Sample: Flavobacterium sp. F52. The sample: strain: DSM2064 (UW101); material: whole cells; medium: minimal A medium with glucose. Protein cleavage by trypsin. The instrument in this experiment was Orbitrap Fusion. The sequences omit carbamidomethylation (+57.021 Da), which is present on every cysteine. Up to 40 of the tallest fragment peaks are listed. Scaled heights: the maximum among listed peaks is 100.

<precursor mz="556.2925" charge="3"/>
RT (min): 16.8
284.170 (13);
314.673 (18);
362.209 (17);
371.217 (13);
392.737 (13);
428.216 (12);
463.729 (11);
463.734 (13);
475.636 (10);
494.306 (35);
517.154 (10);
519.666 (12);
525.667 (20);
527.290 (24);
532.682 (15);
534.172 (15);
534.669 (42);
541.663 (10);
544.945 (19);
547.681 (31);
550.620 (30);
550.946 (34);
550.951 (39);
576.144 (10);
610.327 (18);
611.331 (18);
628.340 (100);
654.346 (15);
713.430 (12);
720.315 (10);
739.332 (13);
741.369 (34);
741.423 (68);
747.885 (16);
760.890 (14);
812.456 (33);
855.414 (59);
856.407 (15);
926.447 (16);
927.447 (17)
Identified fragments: [(284.170, "y2+"), (494.306, "y4+"), (654.346, "y5+"), (741.369, "y6+"), (855.414, "y7+"), (428.216, "y7++"), (926.447, "y8+"), (463.729, "y8++"), (527.290, "b4+"), (628.340, "b5+"), (314.673, "b5++"), (741.423, "b6+"), (371.217, "b6++"), (812.456, "b7+"), (760.890, "b13++"), (610.327, "b5-H2O+"), (362.209, "b6-H2O++"), (713.430, "a6+"), (550.620, "parent-NH3+++"), (550.951, "parent-NH3+++ 13C"), (927.447, "y8+ 13C")]
Top candidate: QRLETIANSCPIHK
Match probability: 0.99
Molecular formula: C70H119N23O22S
Explained intensity: 65%
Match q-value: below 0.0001
Order taken from the database: Q1-E4, P11-I12